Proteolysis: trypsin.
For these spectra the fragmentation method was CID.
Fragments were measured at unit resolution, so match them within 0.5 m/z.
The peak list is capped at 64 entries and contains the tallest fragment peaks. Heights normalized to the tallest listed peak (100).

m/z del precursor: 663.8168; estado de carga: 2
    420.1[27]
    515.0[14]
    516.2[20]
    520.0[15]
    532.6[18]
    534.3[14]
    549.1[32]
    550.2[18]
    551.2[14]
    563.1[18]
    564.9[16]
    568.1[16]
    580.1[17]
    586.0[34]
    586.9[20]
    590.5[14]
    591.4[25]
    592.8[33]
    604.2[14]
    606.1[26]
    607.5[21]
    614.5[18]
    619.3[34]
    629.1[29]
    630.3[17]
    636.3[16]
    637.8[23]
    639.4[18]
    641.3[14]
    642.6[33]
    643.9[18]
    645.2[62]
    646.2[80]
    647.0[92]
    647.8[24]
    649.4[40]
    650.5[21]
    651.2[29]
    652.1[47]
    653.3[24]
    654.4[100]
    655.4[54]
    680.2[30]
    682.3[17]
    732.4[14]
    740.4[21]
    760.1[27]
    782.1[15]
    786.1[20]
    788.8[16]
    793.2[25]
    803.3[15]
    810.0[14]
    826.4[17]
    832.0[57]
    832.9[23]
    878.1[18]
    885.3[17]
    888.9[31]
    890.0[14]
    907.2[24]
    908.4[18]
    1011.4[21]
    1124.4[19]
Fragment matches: {"y3 +SWK": 420.1, "y4 +E": 549.1, "y5 +M": 680.2, "y6 +L": 793.2, "y8 +SM": 1011.4, "y9 +L": 1124.4, "b5": 534.3, "b6 +L": 647.0, "b5-18": 516.2, "b6-18": 629.1, "b8 or y7-17": 907.2, "p-18^2": 654.4}
Likeliest peptide: MALSMLMESWK
Estimated probability: 99%
Mods: none
Cleavages seen: 6 of 10
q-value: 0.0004
Measured neutral mass: 1325.619 Da